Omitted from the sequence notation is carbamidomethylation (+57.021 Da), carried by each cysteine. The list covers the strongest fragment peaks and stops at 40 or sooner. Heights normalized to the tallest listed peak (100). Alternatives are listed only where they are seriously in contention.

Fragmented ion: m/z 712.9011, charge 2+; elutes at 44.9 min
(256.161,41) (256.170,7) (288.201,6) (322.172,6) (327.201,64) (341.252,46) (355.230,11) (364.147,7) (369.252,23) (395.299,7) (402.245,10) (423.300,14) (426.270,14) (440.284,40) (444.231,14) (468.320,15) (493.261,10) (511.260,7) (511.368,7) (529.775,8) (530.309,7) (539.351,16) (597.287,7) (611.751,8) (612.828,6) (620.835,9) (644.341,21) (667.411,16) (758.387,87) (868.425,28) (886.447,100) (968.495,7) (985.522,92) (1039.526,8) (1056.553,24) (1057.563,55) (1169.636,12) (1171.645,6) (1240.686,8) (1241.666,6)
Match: AIALAVQNNQNLR (confidence 99%)
Modified residues: none
Precursor error: -1.3 ppm
Matched intensity: 64%
Bond coverage: 10 of 12
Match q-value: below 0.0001
Measured neutral mass: 1423.788 Da
Order taken from the database: A1-I2, L12-R13
Peak identities:
(256.161,41)(unassigned) (256.170,7)(b3) (288.201,6)(y2) (322.172,6)(unassigned) (327.201,64)(unassigned) (341.252,46)(a4) (355.230,11)(int ALAV) (364.147,7)(unassigned) (369.252,23)(b4) (395.299,7)(unassigned) (402.245,10)(y3) (423.300,14)(unassigned) (426.270,14)(unassigned) (440.284,40)(b5) (444.231,14)(unassigned) (468.320,15)(unassigned) (493.261,10)(y8^2+) (511.260,7)(unassigned) (511.368,7)(unassigned) (529.775,8)(unassigned) (530.309,7)(y4) (539.351,16)(b6) (597.287,7)(unassigned) (611.751,8)(unassigned) (612.828,6)(unassigned) (620.835,9)(y11^2+) (644.341,21)(y5) (667.411,16)(b7) (758.387,87)(y6) (868.425,28)(unassigned) (886.447,100)(y7) (968.495,7)(y8-NH3) (985.522,92)(y8) (1039.526,8)(y9-NH3) (1056.553,24)(y9) (1057.563,55)(unassigned) (1169.636,12)(y10) (1171.645,6)(unassigned) (1240.686,8)(y11) (1241.666,6)(unassigned)

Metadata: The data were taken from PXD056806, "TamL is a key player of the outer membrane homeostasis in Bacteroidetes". This one is from Flavobacterium johnsoniae. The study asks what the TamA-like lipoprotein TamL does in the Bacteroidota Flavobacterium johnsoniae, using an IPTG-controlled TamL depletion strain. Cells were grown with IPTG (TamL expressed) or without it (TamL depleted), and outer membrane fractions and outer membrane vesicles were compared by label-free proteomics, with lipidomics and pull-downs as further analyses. Digestion enzyme: trypsin. Recorded on timsTOF Pro.